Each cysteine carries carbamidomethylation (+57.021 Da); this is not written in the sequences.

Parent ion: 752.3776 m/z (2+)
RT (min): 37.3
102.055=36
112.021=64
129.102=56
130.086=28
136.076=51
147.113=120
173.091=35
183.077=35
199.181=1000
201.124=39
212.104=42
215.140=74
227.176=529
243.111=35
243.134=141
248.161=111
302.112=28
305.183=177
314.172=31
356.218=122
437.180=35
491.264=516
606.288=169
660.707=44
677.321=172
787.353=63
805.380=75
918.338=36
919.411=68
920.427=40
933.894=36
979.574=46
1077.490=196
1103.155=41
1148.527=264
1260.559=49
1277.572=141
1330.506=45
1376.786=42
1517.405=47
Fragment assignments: 147.113 -> y1, 248.161 -> y2, 305.183 -> y3, 491.264 -> y4, 606.288 -> y5, 677.321 -> y6, 805.380 -> y7, 919.411 -> y8, 1077.490 -> y10, 1148.527 -> y11, 1277.572 -> y12, 227.176 -> b2, 356.218 -> b3, 129.102 -> y1-H2O, 130.086 -> y1-NH3, 1260.559 -> y12-NH3, 199.181 -> a2, 215.140 -> int LE-CO, 243.111 -> int NQ, 243.134 -> int LE, 302.112 -> int DW, 314.172 -> int LEA, 102.055 -> Imm-E
Top candidate: ILEAGTNQADWGTK
Assignment confidence: 0.99
Formula: C65H102N18O23
Monoisotopic mass: 1502.7365 Da
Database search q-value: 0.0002
From protein: Lipoprotein (TPE_1058, S6A8B8)
Order not fixed by the main ion series: G5-T6

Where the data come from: The sample: organism: Treponema pedis; material: cell pellet. Proteolytic enzyme: trypsin. The peptides were measured on Q Exactive.